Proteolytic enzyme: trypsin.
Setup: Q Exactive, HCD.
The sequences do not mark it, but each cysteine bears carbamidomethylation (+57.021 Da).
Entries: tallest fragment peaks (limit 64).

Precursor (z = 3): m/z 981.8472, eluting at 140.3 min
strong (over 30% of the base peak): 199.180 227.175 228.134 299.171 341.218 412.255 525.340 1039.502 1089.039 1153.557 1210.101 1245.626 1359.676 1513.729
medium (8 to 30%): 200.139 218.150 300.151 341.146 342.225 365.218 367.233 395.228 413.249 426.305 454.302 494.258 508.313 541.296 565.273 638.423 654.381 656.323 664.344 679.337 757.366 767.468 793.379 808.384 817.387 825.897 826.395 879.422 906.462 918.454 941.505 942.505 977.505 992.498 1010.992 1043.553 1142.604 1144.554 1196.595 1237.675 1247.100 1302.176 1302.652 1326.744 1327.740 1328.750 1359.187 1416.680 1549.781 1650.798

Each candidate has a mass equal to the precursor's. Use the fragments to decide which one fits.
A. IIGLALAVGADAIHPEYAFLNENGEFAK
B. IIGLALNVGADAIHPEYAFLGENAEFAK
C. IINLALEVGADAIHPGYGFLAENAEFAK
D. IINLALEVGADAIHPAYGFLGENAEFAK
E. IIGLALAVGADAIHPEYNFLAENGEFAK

IINLALEVGADAIHPGYGFLAENAEFAK, option C. The number of matched b and y ions is 5 for A, 11 for B, 26 for C, 24 for D and 5 for E.

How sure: 0.99
Assignments:
199.180	a(2)
200.139	y(2)-H2O
218.150	y(2)
227.175	b(2)
228.134	int IN
299.171	int NLA
341.218	b(3)
365.218	y(3)
412.255	int INLA
426.305	a(4)
454.302	b(4)
494.258	y(4)
508.313	b(5)-NH3
525.340	b(5)
638.423	b(6)
679.337	y(6)
757.366	y(14) 2+
767.468	b(7)
808.384	y(7)
817.387	y(15)-NH3 2+
825.897	y(15) 2+
826.395	y(15) 2+ M+1
879.422	y(8)
906.462	y(26) 3+
992.498	y(9)
1010.992	y(19) 2+
1039.502	y(20) 2+
1089.039	y(21) 2+
1144.554	y(22)-H2O 2+
1153.557	y(22) 2+
1196.595	y(11)
1210.101	y(23) 2+
1245.626	y(24) 2+
1359.187	y(26) 2+
1416.680	y(13)
1513.729	y(14)
1650.798	y(15)